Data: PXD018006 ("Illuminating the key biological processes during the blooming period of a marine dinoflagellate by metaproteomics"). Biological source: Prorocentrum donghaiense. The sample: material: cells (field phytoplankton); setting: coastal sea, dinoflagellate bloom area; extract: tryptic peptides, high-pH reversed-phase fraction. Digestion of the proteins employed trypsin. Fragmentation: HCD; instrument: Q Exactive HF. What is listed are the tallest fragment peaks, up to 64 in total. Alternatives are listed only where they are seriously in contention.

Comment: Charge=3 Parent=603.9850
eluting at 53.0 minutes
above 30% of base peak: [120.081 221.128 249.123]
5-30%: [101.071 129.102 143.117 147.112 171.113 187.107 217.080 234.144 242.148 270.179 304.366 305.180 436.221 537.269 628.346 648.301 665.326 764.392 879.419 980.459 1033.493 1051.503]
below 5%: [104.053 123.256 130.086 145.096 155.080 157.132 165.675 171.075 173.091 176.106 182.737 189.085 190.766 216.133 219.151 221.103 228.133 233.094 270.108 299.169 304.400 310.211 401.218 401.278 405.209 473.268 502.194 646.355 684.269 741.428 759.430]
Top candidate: TFVGLAGLATDVQTMASK
Confidence: near certain
Modifications: none
Calculated mass: 1808.9342 Da
Precursor mass error: -0.6 ppm
Matched intensity: 89%
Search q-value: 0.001
From protein: Proteasome subunit beta (PCOR1329_LOCUS1212, A0ABN9PBW5)
Location: 51-68
Peak assignments: 101.071 = Imm-Q, 104.053 = Imm-M, 120.081 = Imm-F, 129.102 = y1-H2O, 130.086 = y1-NH3, 143.117 = int GL-CO, 145.096 = int AT-CO, 147.112 = y1, 155.080 = int AT-H2O, 171.113 = int GL, 173.091 = int AT, 189.085 = int TD-CO, 216.133 = y2-H2O, 217.080 = int TD, 221.128 = a2, 228.133 = int VQ, 233.094 = int TM, 234.144 = y2, 242.148 = int GLA, 249.123 = b2, 270.179 = int VGL, 299.169 = int GLAG, 305.180 = y3, 405.209 = b4, 436.221 = y4, 537.269 = y5, 628.346 = b7-H2O, 646.355 = b7, 648.301 = y6-NH3, 665.326 = y6, 741.428 = b8-H2O, 759.430 = b8, 764.392 = y7, 879.419 = y8, 980.459 = y9, 1033.493 = y10-H2O, 1051.503 = y10